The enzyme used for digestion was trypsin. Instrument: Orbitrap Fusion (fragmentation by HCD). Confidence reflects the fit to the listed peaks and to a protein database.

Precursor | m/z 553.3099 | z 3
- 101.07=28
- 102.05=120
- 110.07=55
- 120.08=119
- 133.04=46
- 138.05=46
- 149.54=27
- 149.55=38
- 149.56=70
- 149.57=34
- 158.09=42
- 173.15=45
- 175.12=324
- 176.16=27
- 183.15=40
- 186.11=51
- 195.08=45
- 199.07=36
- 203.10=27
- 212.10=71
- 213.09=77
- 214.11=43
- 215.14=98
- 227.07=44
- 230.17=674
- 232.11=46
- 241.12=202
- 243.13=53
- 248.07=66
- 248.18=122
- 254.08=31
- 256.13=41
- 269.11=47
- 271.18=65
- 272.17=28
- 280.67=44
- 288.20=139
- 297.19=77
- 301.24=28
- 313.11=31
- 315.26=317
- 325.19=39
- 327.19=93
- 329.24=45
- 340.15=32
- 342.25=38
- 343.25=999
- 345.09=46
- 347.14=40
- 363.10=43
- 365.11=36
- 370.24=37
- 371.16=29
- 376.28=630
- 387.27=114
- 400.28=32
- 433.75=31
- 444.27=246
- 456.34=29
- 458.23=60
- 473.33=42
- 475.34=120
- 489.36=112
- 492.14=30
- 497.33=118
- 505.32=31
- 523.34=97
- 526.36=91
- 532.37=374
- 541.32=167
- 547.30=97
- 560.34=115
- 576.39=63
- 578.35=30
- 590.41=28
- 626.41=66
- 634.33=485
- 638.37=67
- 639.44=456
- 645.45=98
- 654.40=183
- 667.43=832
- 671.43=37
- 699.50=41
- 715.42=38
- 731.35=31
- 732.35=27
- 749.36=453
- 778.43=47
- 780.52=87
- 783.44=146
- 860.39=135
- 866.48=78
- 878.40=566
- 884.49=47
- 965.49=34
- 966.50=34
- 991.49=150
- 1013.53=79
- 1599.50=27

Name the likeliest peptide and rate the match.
{"[+229.1629]-IPGGIIEDSC[+57.0215]VLR": "99%"}

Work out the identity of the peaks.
[(102.05, "immonium E"), (133.04, "immonium C(cam)"), (158.09, "y1-NH3"), (175.12, "y1"), (212.10, "internal PGG"), (215.14, "internal IE-CO"), (230.17, "tag ion"), (243.13, "internal IE"), (248.07, "internal SC[+57.0215]"), (271.18, "y2-NH3"), (288.20, "y2"), (315.26, "a1"), (325.19, "internal PGGI"), (343.25, "b1"), (345.09, "internal DSC[+57.0215]-H2O"), (347.14, "internal SC[+57.0215]V"), (363.10, "internal DSC[+57.0215]"), (370.24, "y3-NH3"), (387.27, "y3"), (492.14, "internal EDSC[+57.0215]"), (497.33, "b3"), (547.30, "y4"), (634.33, "y5"), (639.44, "a5"), (667.43, "b5"), (731.35, "y6-H2O"), (749.36, "y6"), (780.52, "b6"), (860.39, "y7-H2O"), (878.40, "y7"), (991.49, "y8")]

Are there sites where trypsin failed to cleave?
No site was missed.

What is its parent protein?
T-complex protein 1 subunit gamma (A0A480WDC3), residues 204 to 216 (shared; other genes: 3).

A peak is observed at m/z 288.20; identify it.
m/z 288.20 = y2; the last 2 residues (LR), charge 1+.